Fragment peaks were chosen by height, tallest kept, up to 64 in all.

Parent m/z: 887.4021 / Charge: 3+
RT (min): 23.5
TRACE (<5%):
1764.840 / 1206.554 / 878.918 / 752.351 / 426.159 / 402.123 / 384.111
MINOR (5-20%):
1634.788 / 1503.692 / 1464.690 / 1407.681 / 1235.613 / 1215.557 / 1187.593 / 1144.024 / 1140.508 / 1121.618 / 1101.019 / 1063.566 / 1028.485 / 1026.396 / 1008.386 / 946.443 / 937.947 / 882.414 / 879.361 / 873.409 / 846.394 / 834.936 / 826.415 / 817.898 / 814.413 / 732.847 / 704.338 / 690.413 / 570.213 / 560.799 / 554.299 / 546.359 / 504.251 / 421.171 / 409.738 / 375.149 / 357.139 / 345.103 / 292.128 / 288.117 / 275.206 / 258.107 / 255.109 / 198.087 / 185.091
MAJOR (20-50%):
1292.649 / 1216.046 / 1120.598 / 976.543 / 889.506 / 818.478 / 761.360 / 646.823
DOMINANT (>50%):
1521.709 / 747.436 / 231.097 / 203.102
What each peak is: y2 at 275.21, y5 at 546.36, y7 at 690.41, y8 at 747.44, y9 at 818.48, y9²⁺ at 409.74, y10 at 889.51, y11 at 976.54, y12 at 1063.57, y13 at 1120.60, y13²⁺ at 560.80, y14 at 1235.61, y15 at 1292.65, y15²⁺ at 646.82, y16 at 1407.68, y16²⁺ at 704.34, y17 at 1464.69, y17²⁺ at 732.85, y18 at 1521.71, y18²⁺ at 761.36, y19 at 1634.79, y19²⁺ at 817.90, y20²⁺ at 882.41, y21²⁺ at 946.44, y27²⁺ at 1215.56, b2 at 231.10, b3 at 288.12, b4 at 375.15, b10 at 1026.40, y18-H2O at 1503.69, y18-H2O²⁺ at 752.35, y20-H2O²⁺ at 873.41, y21-NH3²⁺ at 937.95, y27-H2O²⁺ at 1206.55, b4-H2O at 357.14, b10-H2O at 1008.39, a2 at 203.10, internal-QE at 258.11, internal-YQ at 292.13, internal-GN(deam)GD at 345.10, internal-YQE at 421.17
First choice: TEGSSGSYQEIGGN(deam)GDGSSAAGGSGTIKK, 99%
Chemical formula: C106H170N32O48; Error: -0.0 ppm; Cleavages seen: 20 of 28; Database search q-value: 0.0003; Protein match: Uncharacterized protein (PHATRDRAFT_54686, B7G2A6); Organism: Phaeodactylum tricornutum; Stretches of unproven order: T1-E2, S5-Y8, G23-S24, G25-I27

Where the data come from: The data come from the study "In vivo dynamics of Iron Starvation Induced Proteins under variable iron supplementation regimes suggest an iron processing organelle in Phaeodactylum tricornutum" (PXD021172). Species of origin: Phaeodactylum tricornutum. Sample conditions: material: cells. Peptides were produced with trypsin as the protease. Source instrument: Q Exactive Plus.